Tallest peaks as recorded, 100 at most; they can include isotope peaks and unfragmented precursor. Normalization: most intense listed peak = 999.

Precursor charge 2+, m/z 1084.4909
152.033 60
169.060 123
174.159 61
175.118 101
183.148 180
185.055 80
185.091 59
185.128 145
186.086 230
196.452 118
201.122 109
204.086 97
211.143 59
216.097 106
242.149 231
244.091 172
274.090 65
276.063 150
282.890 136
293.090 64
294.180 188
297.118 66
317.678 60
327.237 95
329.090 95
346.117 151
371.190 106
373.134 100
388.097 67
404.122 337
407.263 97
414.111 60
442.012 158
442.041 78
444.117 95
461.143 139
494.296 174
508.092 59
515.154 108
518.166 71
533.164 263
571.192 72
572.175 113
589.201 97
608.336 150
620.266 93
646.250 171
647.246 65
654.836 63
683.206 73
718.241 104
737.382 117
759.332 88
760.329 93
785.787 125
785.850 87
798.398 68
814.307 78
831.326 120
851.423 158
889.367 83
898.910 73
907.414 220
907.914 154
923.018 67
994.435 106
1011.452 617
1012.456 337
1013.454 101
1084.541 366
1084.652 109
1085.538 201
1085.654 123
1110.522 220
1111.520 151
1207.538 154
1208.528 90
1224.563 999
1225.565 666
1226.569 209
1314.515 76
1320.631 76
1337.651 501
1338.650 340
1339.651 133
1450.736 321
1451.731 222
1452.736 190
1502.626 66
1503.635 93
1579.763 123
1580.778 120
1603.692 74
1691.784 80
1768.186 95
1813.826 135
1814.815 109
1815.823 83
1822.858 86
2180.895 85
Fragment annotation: 294.180 y2, 407.263 y3, 494.296 y4, 608.336 y5, 737.382 y6, 851.423 y7, 1011.452 y8, 1110.522 y9, 1224.563 y10, 1337.651 y11, 1450.736 y12, 1579.763 y13, 1822.858 y15, 186.086 b2, 346.117 b3, 461.143 b4, 589.201 b5, 718.241 b6, 831.326 b7, 994.435 y8-NH3, 1207.538 y10-NH3, 1320.631 y11-NH3, 169.060 b2-NH3, 329.090 b3-NH3, 444.117 b4-NH3, 571.192 b5-H2O, 572.175 b5-NH3, 814.307 b7-NH3, 201.122 internal SL, 216.097 internal DQ-CO, 244.091 internal DQ, 276.063 internal C[Carbamidomethyl]D, 371.190 internal QEL, 373.134 internal DQE, 404.122 internal QC[Carbamidomethyl]D, 518.166 internal C[Carbamidomethyl]NEN, 533.164 internal C[Carbamidomethyl]DQE, 1012.456 y8 13C, 1013.454 y8 13C2, 1111.520 y9 13C, 1225.565 y10 13C, 1226.569 y10 13C2, 1338.650 y11 13C, 1339.651 y11 13C2, 1451.731 y12 13C, 1452.736 y12 13C2, 1580.778 y13 13C
Best match: GQC[Carbamidomethyl]DQELINVC[Carbamidomethyl]NENSLFK [99%]
Mods: carbamidomethylation on C3 and carbamidomethylation on C11; Theoretical neutral mass: 2166.9674 Da; Precursor mass error: -0.1 ppm; Cleavages seen: 15 of 17; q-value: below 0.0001; Species: Sparus aurata; Measured neutral mass: 2166.967 Da; Stretches of unproven order: G1-Q2, F17-K18

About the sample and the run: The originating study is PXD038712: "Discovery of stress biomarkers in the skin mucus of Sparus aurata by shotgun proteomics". This one is from Sparus aurata. Sample conditions: material: skin mucus; treatment: hypoxia. Enzymatic digestion was performed using trypsin. Instrument of acquisition: Q Exactive.